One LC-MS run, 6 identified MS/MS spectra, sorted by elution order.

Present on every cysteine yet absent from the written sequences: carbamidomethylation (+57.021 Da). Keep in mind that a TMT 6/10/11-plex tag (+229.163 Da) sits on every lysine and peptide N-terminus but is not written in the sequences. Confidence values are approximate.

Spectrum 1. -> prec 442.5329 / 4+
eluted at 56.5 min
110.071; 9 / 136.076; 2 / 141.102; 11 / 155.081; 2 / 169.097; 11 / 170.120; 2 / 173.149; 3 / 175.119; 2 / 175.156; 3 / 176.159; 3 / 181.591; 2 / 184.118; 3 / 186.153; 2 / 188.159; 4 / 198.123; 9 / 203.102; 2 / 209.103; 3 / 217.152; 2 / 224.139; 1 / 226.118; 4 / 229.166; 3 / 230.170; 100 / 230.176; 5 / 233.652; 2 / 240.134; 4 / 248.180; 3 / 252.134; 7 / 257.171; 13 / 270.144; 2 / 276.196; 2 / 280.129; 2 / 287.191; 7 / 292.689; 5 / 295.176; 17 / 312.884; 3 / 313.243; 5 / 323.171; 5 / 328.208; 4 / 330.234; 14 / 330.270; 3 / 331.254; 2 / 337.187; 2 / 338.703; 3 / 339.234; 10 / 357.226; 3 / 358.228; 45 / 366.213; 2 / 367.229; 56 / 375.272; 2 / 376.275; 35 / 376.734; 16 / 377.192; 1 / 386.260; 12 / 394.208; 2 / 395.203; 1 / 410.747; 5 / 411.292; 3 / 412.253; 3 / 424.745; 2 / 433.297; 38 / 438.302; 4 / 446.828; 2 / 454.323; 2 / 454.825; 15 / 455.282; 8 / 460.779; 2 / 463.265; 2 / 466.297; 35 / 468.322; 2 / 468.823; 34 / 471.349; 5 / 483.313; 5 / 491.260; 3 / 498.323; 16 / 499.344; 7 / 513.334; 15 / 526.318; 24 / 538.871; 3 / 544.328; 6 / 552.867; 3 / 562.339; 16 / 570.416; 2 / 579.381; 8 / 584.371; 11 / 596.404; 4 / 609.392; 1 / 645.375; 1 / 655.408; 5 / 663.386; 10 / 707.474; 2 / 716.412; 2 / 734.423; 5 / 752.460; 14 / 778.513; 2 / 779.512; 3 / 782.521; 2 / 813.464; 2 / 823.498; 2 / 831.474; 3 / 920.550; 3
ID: HVLKPATEGK (0.99)
PTMs: only the fixed ones
Chemical formula: C72[13C]12H142N17[15N]3O20
Error: +0.1 ppm
Identified fragments: 376.28 is y1, 433.30 is y2, 217.15 is y2^2, 562.34 is y3, 663.39 is y4, 734.42 is y5, 831.47 is y6, 367.23 is b1, 184.12 is b1^2, 466.30 is b2, 233.65 is b2^2, 579.38 is b3, 468.82 is b4^2, 312.88 is b4^3, 552.87 is b6^2, 544.33 is y3-18, 645.38 is y4-18, 716.41 is y5-18, 813.46 is y6-18, 339.23 is a1, 438.30 is a2, 252.13 is internal-PAT-18, 270.14 is internal-PAT, 570.42 is internal-VLK, 110.07 is immonium H, 230.17 is tag ion

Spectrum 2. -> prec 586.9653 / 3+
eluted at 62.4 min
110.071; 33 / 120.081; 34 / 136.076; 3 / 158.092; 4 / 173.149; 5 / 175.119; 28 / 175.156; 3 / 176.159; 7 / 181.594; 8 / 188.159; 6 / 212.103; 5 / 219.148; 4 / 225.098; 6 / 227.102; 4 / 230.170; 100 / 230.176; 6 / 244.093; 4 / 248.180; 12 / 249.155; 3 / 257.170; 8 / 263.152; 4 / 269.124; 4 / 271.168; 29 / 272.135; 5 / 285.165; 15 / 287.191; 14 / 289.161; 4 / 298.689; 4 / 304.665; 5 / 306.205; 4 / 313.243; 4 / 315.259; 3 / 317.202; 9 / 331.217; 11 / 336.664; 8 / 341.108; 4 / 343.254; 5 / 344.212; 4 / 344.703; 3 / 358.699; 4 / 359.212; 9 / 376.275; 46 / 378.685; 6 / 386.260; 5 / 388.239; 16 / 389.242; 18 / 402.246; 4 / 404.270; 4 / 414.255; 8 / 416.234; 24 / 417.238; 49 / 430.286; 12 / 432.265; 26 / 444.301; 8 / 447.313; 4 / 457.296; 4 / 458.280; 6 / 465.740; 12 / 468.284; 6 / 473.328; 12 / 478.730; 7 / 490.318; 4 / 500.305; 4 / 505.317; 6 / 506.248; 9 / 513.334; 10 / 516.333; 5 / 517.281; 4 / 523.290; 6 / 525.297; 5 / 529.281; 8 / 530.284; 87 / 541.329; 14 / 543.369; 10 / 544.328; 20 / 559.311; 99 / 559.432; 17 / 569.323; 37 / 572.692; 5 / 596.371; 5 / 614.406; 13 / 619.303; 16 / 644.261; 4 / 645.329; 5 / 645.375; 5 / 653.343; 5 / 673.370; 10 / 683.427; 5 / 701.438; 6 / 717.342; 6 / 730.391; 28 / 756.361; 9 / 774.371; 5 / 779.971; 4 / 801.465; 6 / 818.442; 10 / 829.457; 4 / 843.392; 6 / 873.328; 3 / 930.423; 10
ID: SLNEGVSSHSDLER (0.99)
PTMs: only the fixed ones
Chemical formula: C69[13C]4H120N21[15N]O28
Error: -0.4 ppm
Identified fragments: 175.12 is y1, 619.30 is y5, 756.36 is y6, 378.69 is y6^2, 843.39 is y7, 930.42 is y8, 317.20 is b1, 430.29 is b2, 544.33 is b3, 673.37 is b4, 730.39 is b5, 829.46 is b6, 158.09 is y1-17, 506.25 is y9-18^2, 516.33 is a3, 645.38 is a4, 801.47 is a6, 110.07 is immonium H, 230.17 is tag ion

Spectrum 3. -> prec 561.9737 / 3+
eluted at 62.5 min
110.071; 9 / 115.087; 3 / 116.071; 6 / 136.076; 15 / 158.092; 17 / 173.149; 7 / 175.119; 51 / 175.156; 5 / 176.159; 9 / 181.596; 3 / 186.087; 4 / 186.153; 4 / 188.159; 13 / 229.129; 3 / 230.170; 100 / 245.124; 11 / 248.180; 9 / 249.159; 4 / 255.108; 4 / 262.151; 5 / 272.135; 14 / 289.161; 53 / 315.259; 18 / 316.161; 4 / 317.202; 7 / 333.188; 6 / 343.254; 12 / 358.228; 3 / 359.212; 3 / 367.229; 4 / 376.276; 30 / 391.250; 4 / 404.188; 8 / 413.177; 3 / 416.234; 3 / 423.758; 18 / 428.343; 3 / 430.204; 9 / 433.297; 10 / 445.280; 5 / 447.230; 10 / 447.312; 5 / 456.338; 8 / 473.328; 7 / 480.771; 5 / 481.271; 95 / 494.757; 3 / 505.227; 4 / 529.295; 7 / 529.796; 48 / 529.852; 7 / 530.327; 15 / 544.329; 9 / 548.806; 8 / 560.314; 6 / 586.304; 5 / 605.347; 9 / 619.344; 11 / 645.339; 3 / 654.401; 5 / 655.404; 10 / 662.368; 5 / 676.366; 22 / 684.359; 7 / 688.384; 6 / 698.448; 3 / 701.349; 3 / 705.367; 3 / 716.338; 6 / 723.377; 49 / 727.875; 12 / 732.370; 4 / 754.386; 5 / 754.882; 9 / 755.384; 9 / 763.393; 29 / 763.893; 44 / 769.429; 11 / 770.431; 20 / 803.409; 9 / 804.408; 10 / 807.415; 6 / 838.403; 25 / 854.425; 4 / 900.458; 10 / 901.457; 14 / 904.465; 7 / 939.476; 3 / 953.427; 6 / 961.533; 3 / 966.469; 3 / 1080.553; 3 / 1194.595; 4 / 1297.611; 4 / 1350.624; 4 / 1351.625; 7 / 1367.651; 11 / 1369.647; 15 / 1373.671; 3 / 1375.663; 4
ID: SGKDDYINASR (0.99)
PTMs: only the fixed ones
Chemical formula: C66[13C]8H120N18[15N]2O24
Error: -0.0 ppm
Identified fragments: 175.12 is y1, 262.15 is y2, 333.19 is y3, 447.23 is y4, 560.31 is y5, 723.38 is y6, 838.40 is y7, 953.43 is y8, 684.36 is y10^2, 317.20 is b1, 423.76 is b4^2, 961.53 is b5, 481.27 is b5^2, 619.34 is b7^2, 676.37 is b8^2, 158.09 is y1-17, 245.12 is y2-17, 316.16 is y3-17, 430.20 is y4-17, 705.37 is y6-18, 645.34 is internal-GKDD, 136.08 is immonium Y, 230.17 is tag ion

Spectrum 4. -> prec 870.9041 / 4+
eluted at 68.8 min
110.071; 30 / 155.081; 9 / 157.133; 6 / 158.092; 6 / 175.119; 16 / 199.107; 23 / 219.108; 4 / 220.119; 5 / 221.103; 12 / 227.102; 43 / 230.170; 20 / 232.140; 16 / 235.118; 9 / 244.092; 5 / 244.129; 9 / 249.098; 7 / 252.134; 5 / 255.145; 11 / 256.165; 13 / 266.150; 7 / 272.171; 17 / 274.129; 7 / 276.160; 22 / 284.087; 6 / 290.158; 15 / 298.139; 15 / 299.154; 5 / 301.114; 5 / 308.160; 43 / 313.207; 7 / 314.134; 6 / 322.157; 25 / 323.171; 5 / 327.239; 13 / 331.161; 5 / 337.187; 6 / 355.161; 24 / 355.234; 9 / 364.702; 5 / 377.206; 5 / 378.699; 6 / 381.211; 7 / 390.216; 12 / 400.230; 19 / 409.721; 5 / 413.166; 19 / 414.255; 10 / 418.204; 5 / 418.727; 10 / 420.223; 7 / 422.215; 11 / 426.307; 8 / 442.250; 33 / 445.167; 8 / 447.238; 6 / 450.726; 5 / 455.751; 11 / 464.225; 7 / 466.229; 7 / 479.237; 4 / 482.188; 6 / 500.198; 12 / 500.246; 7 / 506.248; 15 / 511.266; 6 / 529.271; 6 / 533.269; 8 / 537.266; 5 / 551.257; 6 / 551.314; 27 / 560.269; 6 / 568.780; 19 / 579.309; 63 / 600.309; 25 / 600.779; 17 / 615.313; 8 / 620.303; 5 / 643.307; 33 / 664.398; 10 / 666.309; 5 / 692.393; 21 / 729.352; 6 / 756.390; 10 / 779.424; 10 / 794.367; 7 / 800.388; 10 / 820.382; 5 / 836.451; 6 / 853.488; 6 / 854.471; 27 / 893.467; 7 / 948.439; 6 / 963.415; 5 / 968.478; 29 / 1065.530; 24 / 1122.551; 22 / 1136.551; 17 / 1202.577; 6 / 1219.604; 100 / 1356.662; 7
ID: M(+15.99)EHLSGGQDAPEADSPEQHPGPPAAEAEQPR (0.99)
PTMs: oxidation on M1
Chemical formula: C142[13C]4H223N42[15N]O54S
Error: +0.6 ppm
Identified fragments: 175.12 is y1, 272.17 is y2, 400.23 is y3, 529.27 is y4, 600.31 is y5, 729.35 is y6, 800.39 is y7, 968.48 is y9, 1065.53 is y10, 533.27 is y10^2, 1122.55 is y11, 1219.60 is y12, 1356.66 is y13, 377.21 is b1, 506.25 is b2, 643.31 is b3, 322.16 is b3^2, 756.39 is b4, 378.70 is b4^2, 422.22 is b5^2, 450.73 is b6^2, 479.24 is b7^2, 600.78 is b9^2, 158.09 is y1-17, 255.15 is y2-17, 511.27 is y4-18, 1202.58 is y12-17, 442.25 is b2-64, 579.31 is b3-64, 692.39 is b4-64, 779.42 is b5-64, 836.45 is b6-64, 893.47 is b7-64, 1136.55 is b9-64, 615.31 is a3, 252.13 is internal-PGP, 266.15 is internal-PPA, 298.14 is internal-APE, 301.11 is internal-GQD, 314.13 is internal-SPE, 323.17 is internal-GPPA, 337.19 is internal-PPAA, 355.16 is internal-PEQ, 413.17 is internal-DAPE, 420.22 is internal-PGPPA, 466.23 is internal-PPAAE, 500.20 is internal-PEADS, 537.27 is internal-PPAAEA, 110.07 is immonium H, 230.17 is tag ion

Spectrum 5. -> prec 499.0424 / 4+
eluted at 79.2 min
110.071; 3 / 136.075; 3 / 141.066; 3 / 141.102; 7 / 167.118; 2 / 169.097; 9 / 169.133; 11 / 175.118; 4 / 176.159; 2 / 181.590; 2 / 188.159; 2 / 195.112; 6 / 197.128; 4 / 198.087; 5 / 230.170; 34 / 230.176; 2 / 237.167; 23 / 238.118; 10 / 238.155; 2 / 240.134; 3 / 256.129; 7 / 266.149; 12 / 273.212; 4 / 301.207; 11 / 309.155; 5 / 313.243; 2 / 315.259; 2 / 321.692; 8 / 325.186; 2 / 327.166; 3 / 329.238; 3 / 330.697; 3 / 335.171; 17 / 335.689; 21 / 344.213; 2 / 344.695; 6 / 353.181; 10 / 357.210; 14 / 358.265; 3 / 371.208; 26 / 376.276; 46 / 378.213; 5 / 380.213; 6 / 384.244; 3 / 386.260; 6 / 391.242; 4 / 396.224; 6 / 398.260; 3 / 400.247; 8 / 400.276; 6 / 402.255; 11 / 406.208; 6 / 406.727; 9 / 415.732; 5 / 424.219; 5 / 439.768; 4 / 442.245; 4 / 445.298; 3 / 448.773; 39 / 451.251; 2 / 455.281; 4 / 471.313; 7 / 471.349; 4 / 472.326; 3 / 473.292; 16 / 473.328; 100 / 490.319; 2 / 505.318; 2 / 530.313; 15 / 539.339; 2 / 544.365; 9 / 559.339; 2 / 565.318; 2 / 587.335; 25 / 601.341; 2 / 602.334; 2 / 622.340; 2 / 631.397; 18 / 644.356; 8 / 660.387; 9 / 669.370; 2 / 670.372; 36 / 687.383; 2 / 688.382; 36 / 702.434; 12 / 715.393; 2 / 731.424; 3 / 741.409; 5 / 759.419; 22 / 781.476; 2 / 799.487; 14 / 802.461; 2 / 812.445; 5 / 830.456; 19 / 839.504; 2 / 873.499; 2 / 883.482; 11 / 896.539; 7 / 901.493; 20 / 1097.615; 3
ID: ATAGGTAAAPVPPASAPK (0.99)
PTMs: only the fixed ones
Chemical formula: C83[13C]8H151N21[15N]2O26
Error: -0.2 ppm
Identified fragments: 376.28 is y1, 473.33 is y2, 237.17 is y2^2, 544.37 is y3, 631.40 is y4, 702.43 is y5, 799.49 is y6, 400.25 is y6^2, 896.54 is y7, 448.77 is y7^2, 301.21 is b1, 402.26 is b2, 473.29 is b3, 530.31 is b4, 587.34 is b5, 688.38 is b6, 759.42 is b7, 830.46 is b8, 901.49 is b9, 1097.62 is b11, 358.27 is y1-18, 781.48 is y6-18, 391.24 is y6-18^2, 439.77 is y7-18^2, 384.24 is b2-18, 455.28 is b3-18, 670.37 is b6-18, 741.41 is b7-18, 812.45 is b8-18, 883.48 is b9-18, 273.21 is a1, 445.30 is a3, 559.34 is a5, 660.39 is a6, 731.42 is a7, 802.46 is a8, 873.50 is a9, 141.10 is internal-AP-28, 167.12 is internal-PP-28, 169.10 is internal-AP, 169.13 is internal-PV-28, 195.11 is internal-PP, 197.13 is internal-PV, 238.12 is internal-PAS-18, 240.13 is internal-AAP, 256.13 is internal-PAS, 266.15 is internal-PPA, 327.17 is internal-PASA, 353.18 is internal-PPAS, 424.22 is internal-PPASA, 230.17 is tag ion

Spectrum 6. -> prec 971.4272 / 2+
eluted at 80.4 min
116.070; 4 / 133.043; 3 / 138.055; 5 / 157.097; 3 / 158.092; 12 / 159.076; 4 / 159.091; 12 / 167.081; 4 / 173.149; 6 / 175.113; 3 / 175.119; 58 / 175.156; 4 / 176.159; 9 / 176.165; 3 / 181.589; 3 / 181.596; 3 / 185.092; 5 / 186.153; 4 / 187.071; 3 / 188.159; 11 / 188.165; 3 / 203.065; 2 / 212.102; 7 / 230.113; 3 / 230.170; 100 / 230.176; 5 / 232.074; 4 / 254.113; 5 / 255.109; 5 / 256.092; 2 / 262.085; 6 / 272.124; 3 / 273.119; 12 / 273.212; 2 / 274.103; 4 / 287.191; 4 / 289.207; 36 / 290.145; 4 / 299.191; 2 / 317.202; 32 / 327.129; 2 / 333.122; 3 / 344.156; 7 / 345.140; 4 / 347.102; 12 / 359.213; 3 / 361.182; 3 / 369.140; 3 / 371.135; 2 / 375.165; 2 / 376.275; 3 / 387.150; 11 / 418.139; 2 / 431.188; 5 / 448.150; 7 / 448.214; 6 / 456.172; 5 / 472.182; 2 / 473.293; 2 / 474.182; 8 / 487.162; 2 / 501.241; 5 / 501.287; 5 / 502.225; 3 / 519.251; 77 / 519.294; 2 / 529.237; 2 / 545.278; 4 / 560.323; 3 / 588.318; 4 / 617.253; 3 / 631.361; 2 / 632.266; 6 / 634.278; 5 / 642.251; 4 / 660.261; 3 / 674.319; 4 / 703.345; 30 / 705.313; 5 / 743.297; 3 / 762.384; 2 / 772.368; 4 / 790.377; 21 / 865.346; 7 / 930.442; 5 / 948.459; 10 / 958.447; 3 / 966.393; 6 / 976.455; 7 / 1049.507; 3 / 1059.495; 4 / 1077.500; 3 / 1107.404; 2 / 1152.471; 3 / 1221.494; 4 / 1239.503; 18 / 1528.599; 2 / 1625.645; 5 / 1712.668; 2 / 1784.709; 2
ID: SPSSDSWTCADASADR (0.99)
PTMs: only the fixed ones
Chemical formula: C75[13C]4H121N22[15N]O32S
Error: +1.3 ppm
Identified fragments: 175.12 is y1, 290.15 is y2, 361.18 is y3, 448.21 is y4, 519.25 is y5, 634.28 is y6, 705.31 is y7, 865.35 is y8, 966.39 is y9, 1152.47 is y10, 1239.50 is y11, 1528.60 is y14, 1625.65 is y15, 317.20 is b1, 501.29 is b3, 588.32 is b4, 703.35 is b5, 790.38 is b6, 976.46 is b7, 1077.50 is b8, 158.09 is y1-17, 273.12 is y2-17, 344.16 is y3-17, 431.19 is y4-17, 501.24 is y5-18, 502.23 is y5-17, 617.25 is y6-17, 1221.49 is y11-18, 772.37 is b6-18, 958.45 is b7-18, 1059.50 is b8-18, 289.21 is a1, 473.29 is a3, 560.32 is a4, 762.38 is a6, 948.46 is a7, 1049.51 is a8, 157.10 is internal-PS-28, 159.08 is internal-AS, 167.08 is internal-PS-18, 185.09 is internal-PS, 187.07 is internal-AD, 203.07 is internal-SD, 212.10 is internal-ASA-18, 230.11 is internal-ASA, 232.07 is internal-CA, 254.11 is internal-PSS-18, 256.09 is internal-DAS-18, 262.09 is internal-TC, 272.12 is internal-PSS, 274.10 is internal-DAS, 333.12 is internal-TCA, 345.14 is internal-ADAS, 347.10 is internal-CAD, 375.17 is internal-SWT, 387.15 is internal-PSSD, 418.14 is internal-CADA, 448.15 is internal-TCAD, 474.18 is internal-PSSDS, 660.26 is internal-PSSDSW, 133.04 is immonium C(cam), 159.09 is immonium W, 230.17 is tag ion

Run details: The biological source of the sample is Sus scrofa domesticus. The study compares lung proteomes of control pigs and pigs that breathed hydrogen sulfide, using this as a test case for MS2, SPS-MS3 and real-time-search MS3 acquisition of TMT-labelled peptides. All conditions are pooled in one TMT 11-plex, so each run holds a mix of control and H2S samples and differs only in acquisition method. Sample details: material: lung tissue; tmt mix: control and hydrogen sulfide inhalation lung samples; fraction: fraction 4. Digestion was done with trypsin. Which instrument and fragmentation? Orbitrap Fusion Lumos and HCD.